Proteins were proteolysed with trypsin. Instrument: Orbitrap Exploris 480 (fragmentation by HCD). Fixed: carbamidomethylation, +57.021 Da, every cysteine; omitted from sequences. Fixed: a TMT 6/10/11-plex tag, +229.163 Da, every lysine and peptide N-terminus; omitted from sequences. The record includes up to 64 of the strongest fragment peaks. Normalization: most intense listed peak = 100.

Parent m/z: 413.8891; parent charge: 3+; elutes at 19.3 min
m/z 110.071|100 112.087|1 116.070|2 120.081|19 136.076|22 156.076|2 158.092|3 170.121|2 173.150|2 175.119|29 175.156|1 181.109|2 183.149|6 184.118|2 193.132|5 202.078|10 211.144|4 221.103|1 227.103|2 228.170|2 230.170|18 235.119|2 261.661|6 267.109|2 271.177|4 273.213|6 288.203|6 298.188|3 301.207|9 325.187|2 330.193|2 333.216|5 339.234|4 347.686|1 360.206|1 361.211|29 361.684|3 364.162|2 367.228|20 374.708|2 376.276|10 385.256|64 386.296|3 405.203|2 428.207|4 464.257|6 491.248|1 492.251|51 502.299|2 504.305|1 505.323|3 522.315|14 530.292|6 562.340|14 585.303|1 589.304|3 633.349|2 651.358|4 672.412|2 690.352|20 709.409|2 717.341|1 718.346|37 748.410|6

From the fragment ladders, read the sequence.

The neutral mass is 1238.645 Da for the 3+ precursor at m/z 413.8891.

y fragments, read from the C-terminus, starting with one water and one proton (19.018):
y1 175.119: +156.101 = R
y2 288.203: +113.084 = L/I
y3 385.256: +97.053 = P
y4 522.315: +137.059 = H
y5 651.358: +129.043 = E
y6 748.410: +97.052 = P
Remaining mass between the last y ion and MH+: 491.24 = maybe D + F, or D + M(+15.99), or M + M, after taking off the terminal +229.16; order not shown

We read the b series from the N-terminus, starting from a proton (1.007):
b1 361.211: +360.204 = M with the terminal +229.16
b2 492.251: +131.040 = M
b3 589.304: +97.053 = P
b4 718.346: +129.042 = E

Spectrum assigned to MMPEHPLR (calc. 1238.647 Da). Caveat: nothing in these steps tells L from I.

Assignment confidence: confident
Peaks accounted for: 110.071 -> imm(H) | 385.256 -> y3 | 492.251 -> b2 | 718.346 -> b4 | 361.211 -> b1 | 175.119 -> y1 | 690.352 -> a4 | 230.170 -> tag ion | 522.315 -> y4 | 183.149 -> int. PL-CO | 464.257 -> a2 | 748.410 -> y6 | 288.203 -> y2 | 261.661 -> y4++ | 333.216 -> a1 | 193.132 -> y3++ | 211.144 -> int. PL | 428.207 -> b5++ | 651.358 -> y5 | 271.177 -> y2-NH3 | 589.304 -> b3 | 158.092 -> y1-NH3 | 267.109 -> int. EH | 633.349 -> y5-H2O | 374.708 -> y6++ | 364.162 -> int. PEH | 235.119 -> int. HP | 227.103 -> int. PE | 112.087 -> imm(R-NH3) | 504.305 -> y4-H2O